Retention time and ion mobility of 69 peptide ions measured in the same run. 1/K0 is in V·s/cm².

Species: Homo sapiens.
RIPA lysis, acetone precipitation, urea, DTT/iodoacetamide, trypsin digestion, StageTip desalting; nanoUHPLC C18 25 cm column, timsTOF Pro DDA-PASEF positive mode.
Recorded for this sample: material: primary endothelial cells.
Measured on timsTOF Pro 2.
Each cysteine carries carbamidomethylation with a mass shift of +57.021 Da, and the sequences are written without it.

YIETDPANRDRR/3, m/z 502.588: 7.6 min, 1/K0 0.769
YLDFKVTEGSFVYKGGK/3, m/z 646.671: 36.3 min, 1/K0 0.890
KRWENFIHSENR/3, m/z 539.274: 13.4 min, 1/K0 0.790
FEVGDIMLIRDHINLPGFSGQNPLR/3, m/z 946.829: 59.7 min, 1/K0 1.077
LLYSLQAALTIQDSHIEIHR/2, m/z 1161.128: 50.1 min, 1/K0 1.402
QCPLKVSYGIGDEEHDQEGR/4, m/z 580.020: 20.3 min, 1/K0 0.870
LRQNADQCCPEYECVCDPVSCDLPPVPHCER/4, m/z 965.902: 33.2 min, 1/K0 0.978
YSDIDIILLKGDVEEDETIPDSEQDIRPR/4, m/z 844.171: 50.4 min, 1/K0 1.024
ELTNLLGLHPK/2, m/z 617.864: 35.8 min, 1/K0 0.952
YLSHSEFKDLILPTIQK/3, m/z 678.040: 42.8 min, 1/K0 0.927
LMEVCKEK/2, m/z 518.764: 9.0 min, 1/K0 0.855
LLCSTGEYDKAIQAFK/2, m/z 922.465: 34.6 min, 1/K0 1.156
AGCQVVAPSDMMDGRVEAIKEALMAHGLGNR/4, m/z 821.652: 53.1 min, 1/K0 0.993
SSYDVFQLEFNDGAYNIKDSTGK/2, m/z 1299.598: 48.8 min, 1/K0 1.280
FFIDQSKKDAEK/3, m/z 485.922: 13.7 min, 1/K0 0.772
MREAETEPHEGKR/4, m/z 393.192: 5.6 min, 1/K0 0.718
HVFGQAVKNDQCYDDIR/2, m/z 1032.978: 17.1 min, 1/K0 1.148
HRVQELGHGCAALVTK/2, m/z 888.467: 11.7 min, 1/K0 1.104
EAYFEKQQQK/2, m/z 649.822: 16.0 min, 1/K0 0.955
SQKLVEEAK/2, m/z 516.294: 7.3 min, 1/K0 0.841
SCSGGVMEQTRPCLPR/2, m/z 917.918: 19.0 min, 1/K0 1.170
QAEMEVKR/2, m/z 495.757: 7.1 min, 1/K0 0.829
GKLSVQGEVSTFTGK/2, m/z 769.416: 26.1 min, 1/K0 1.017
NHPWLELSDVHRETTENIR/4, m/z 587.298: 28.4 min, 1/K0 0.854
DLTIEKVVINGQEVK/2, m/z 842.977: 36.7 min, 1/K0 1.131
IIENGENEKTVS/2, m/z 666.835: 9.4 min, 1/K0 0.915
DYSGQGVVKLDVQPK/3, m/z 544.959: 25.4 min, 1/K0 0.860
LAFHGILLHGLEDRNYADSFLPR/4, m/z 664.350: 51.7 min, 1/K0 0.906
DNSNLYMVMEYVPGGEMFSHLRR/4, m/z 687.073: 59.1 min, 1/K0 0.875
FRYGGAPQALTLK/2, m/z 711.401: 27.0 min, 1/K0 1.002
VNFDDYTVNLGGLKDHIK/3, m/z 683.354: 41.4 min, 1/K0 0.891
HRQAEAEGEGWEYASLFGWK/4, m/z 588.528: 48.5 min, 1/K0 0.878
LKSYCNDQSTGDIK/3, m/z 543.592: 9.4 min, 1/K0 0.756
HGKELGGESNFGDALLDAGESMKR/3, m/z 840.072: 34.5 min, 1/K0 1.050
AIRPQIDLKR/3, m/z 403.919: 15.6 min, 1/K0 0.710
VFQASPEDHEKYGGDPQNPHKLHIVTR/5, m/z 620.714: 15.9 min, 1/K0 0.924
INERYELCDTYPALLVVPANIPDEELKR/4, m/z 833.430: 54.5 min, 1/K0 1.061
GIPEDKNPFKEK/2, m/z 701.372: 14.5 min, 1/K0 0.978
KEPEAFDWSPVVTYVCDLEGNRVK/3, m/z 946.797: 57.4 min, 1/K0 1.121
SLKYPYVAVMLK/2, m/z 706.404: 41.3 min, 1/K0 1.027
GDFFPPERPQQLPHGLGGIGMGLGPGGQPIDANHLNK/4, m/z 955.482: 48.5 min, 1/K0 1.068
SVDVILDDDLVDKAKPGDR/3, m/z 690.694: 35.5 min, 1/K0 0.933
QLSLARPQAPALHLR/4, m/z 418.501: 30.1 min, 1/K0 0.767
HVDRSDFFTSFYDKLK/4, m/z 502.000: 43.4 min, 1/K0 0.785
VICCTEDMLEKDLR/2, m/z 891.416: 30.4 min, 1/K0 1.137
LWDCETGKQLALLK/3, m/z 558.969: 38.1 min, 1/K0 0.857
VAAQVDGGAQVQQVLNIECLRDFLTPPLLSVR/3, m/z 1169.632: 62.7 min, 1/K0 1.256
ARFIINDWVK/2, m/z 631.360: 38.0 min, 1/K0 0.922
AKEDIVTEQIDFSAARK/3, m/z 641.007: 26.0 min, 1/K0 0.863
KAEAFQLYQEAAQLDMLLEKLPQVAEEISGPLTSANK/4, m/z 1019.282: 64.0 min, 1/K0 0.962
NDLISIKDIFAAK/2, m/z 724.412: 51.1 min, 1/K0 1.020
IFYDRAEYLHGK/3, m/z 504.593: 18.5 min, 1/K0 0.785
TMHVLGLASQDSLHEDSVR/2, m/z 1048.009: 27.6 min, 1/K0 1.236
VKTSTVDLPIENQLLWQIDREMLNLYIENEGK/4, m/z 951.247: 62.5 min, 1/K0 1.080
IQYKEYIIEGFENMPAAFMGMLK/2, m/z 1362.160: 62.4 min, 1/K0 1.377
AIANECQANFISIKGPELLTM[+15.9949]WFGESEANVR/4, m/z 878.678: 61.5 min, 1/K0 1.085
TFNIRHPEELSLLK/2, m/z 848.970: 35.7 min, 1/K0 1.079
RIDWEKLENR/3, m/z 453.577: 20.4 min, 1/K0 0.743
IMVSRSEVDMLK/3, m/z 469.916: 26.3 min, 1/K0 0.772
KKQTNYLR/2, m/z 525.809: 6.0 min, 1/K0 0.849
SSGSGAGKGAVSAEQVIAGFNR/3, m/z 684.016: 32.1 min, 1/K0 0.954
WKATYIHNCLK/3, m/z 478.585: 16.2 min, 1/K0 0.796
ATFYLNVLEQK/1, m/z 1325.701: 45.6 min, 1/K0 1.553
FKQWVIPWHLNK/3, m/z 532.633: 43.3 min, 1/K0 0.758
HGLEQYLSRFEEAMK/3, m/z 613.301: 47.9 min, 1/K0 0.885
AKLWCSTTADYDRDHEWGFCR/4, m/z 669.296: 30.1 min, 1/K0 0.889
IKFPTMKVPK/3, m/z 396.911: 25.2 min, 1/K0 0.750
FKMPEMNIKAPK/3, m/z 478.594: 28.6 min, 1/K0 0.782
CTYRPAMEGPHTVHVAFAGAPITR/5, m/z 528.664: 29.5 min, 1/K0 0.857